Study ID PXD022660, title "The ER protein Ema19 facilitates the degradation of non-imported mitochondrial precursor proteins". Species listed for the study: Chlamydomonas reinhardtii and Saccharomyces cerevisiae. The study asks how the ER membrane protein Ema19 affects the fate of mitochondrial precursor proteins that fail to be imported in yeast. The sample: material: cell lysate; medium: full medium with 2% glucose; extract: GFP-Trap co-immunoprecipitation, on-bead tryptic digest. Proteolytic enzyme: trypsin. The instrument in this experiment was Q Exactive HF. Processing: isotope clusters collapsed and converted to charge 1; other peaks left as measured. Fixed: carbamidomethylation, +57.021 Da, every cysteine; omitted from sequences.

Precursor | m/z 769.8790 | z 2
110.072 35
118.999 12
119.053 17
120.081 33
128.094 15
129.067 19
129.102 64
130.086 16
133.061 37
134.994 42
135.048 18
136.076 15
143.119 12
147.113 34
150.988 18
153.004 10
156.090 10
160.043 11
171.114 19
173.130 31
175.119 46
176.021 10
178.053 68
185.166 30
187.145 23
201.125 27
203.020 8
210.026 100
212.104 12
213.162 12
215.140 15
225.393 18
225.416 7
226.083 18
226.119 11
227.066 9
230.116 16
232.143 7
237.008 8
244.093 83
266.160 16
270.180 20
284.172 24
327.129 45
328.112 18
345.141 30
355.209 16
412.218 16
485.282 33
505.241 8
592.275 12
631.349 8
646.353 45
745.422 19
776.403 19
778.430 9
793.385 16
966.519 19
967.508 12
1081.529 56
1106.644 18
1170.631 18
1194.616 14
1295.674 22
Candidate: DQTIDSTFYLAHK, 99%
Mods: none
Formula: C69H103N17O23
Bonds covered: 7 of 12
Source protein: Protein NSG2 (NSG2, P53898)
Protein positions: 58-70
Organism: Saccharomyces cerevisiae
Order not shown by the fragments: D1-Q2, D5-T7, F8-L10
Identified fragments:
110.072: immonium H
120.081: immonium F
129.102: y_1-18
130.086: y_1-17
136.076: immonium Y
147.113: y_1
226.083: b_2-18
227.066: b_2-17
244.093: b_2
266.160: y_2-18
284.172: y_2
327.129: b_3-18
328.112: b_3-17
345.141: b_3
355.209: y_3
778.430: y_6
1081.529: y_9
1194.616: y_10
1295.674: y_11